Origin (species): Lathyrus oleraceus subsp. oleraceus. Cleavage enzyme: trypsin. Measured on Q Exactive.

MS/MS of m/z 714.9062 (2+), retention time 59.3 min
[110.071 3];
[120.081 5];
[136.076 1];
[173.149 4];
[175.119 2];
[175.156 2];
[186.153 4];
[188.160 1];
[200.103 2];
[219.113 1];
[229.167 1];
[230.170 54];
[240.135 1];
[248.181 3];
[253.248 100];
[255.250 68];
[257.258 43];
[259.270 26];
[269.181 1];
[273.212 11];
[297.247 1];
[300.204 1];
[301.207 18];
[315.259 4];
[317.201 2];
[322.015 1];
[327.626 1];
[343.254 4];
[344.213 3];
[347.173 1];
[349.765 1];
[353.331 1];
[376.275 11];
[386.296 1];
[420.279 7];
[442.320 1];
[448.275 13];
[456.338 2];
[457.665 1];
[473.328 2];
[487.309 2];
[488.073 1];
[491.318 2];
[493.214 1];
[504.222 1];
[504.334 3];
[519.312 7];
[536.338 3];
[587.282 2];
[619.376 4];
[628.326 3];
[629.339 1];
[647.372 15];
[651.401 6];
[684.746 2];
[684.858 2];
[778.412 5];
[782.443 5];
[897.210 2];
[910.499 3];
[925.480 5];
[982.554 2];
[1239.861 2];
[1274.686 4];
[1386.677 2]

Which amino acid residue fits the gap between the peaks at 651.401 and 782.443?
The two peaks differ by 131.042; this matches methionine (M), residue mass 131.040.

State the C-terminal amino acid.
K, that is, lysine.

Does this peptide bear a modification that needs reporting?
Yes, as follows: a TMT 6/10/11-plex tag on the N-terminus and a TMT 6/10/11-plex tag on K8.

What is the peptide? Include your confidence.
[TMT6plex]-AFAQMFQK[TMT6plex] (99%)

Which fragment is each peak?
  376.275 y(1)
  504.334 y(2)
  651.401 y(3)
  782.443 y(4)
  910.499 y(5)
  301.207 b(1)
  448.275 b(2)
  519.312 b(3)
  647.372 b(4)
  778.412 b(5)
  925.480 b(6)
  487.309 y(2)-NH3
  273.212 a(1)
  420.279 a(2)
  491.318 a(3)
  619.376 a(4)
  347.173 internal FAQ
  120.081 immonium F
  230.170 intact tag

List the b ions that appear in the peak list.
b1, b2, b3, b4, b5 and b6.

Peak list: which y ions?
y1, y2, y3, y4 and y5.